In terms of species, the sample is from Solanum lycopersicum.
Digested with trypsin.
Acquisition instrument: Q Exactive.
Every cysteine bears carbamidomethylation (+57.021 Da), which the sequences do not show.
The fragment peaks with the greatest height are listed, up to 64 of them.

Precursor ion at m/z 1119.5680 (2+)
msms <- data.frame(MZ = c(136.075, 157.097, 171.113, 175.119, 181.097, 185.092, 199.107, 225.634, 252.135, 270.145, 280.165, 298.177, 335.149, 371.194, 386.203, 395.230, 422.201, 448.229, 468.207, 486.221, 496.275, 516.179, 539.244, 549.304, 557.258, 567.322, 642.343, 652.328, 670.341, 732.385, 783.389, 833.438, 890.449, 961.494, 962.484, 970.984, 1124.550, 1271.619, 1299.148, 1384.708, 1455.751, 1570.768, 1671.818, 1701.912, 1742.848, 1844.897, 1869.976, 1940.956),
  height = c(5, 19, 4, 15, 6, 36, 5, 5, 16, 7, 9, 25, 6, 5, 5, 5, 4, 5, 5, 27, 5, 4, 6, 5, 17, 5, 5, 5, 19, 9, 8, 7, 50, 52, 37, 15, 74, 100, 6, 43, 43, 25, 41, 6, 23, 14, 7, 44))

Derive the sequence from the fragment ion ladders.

A precursor at m/z 1119.5680 with charge 2+ means a neutral mass of 2237.121 Da.

y ions, from the C-terminus, starting at water plus a proton (19.018):
y1 175.119: +156.101 = R
y2 335.149: +160.030 = C(+57.02)
y3 448.229: +113.080 = L/I
y 732.385: +284.156 = a gap that fits Q + R (order open)
y 833.438: +101.053 = T
y 890.449: +57.011 = G
y 961.494: +71.045 = A
y 1124.550: +163.056 = Y
y 1271.619: +147.069 = F
y 1384.708: +113.089 = L/I
y 1455.751: +71.043 = A
y 1570.768: +115.017 = D
y 1671.818: +101.050 = T
y 1742.848: +71.030 = A
y 1940.956: +198.108 = a gap that fits P + T (order open)
Mass difference, last y ion to MH+: 297.17 = an open gap

b series | from N-terminus | start H+ (1.007):
b2 185.092: +184.085 = a gap that fits P + S (order open)
b3 298.177: +113.085 = L/I
b4 395.230: +97.053 = P
b5 496.275: +101.045 = T
b6 567.322: +71.047 = A
b8 783.389: +216.067 = a gap that fits D + T, or E + S (order open)

Partial sequence: <184.085>LPTATDALFYAGT<284.156>LCR. L stands for leucine or isoleucine, which have the same mass.

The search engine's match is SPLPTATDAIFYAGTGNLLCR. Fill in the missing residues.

- SP: calculated 184.085, observed 184.085
- GNL: calculated 284.148, observed 284.156
The peptide's calculated mass is 2237.115 Da.

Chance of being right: 99%
Matched peaks: 175.119 is y1; 335.149 is y2; 448.229 is y3; 732.385 is y6; 833.438 is y7; 890.449 is y8; 961.494 is y9; 1124.550 is y10; 1271.619 is y11; 1384.708 is y12; 1455.751 is y13; 1570.768 is y14; 1671.818 is y15; 1742.848 is y16; 1940.956 is y18; 970.984 is y18^2; 185.092 is b2; 298.177 is b3; 395.230 is b4; 496.275 is b5; 567.322 is b6; 783.389 is b8; 962.484 is y18-NH3^2; 280.165 is b3-H2O; 549.304 is b6-H2O; 157.097 is a2; 171.113 is int PT-CO; 181.097 is int PT-H2O; 199.107 is int PT; 252.135 is int PTA-H2O; 270.145 is int PTA; 371.194 is int PTAT; 386.203 is int TGNL; 486.221 is int PTATD; 557.258 is int PTATDA; 136.075 is imm. Y